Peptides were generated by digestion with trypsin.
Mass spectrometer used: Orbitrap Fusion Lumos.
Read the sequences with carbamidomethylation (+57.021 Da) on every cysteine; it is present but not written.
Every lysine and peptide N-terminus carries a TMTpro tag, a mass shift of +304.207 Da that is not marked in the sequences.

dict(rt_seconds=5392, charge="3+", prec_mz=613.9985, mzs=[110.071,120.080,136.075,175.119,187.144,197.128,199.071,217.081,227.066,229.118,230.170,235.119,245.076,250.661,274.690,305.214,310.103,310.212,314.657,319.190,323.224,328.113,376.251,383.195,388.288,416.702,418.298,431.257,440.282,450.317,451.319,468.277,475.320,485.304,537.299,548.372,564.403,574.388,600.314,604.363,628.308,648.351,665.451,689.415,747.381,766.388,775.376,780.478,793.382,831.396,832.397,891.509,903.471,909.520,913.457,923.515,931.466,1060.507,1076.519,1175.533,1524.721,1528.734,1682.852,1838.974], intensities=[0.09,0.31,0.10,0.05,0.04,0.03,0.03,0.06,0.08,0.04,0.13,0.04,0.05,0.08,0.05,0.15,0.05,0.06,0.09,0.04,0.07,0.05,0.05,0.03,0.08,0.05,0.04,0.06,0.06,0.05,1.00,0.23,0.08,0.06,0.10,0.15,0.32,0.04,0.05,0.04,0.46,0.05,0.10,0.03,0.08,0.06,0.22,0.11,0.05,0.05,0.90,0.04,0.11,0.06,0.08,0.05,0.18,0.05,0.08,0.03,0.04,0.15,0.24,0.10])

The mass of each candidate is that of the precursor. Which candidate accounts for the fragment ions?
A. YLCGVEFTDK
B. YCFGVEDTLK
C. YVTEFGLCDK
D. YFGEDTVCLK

Selected: B, YCFGVEDTLK.

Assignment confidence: 0.99
Fragment annotation: 120.080 is Imm-F, 136.075 is Imm-Y, 199.071 is int. DT-H2O, 217.081 is int. DT, 227.066 is int. ED-H2O, 229.118 is int. VE, 245.076 is int. ED, 305.214 is tag ion, 440.282 is a1, 451.319 is y1, 468.277 is b1, 564.403 is y2, 600.314 is a2, 628.308 is b2, 665.451 is y3, 747.381 is a3, 775.376 is b3, 780.478 is y4, 832.397 is b4, 891.509 is y5-H2O, 903.471 is a5, 909.520 is y5, 913.457 is b5-H2O, 931.466 is b5, 1060.507 is b6, 1175.533 is b7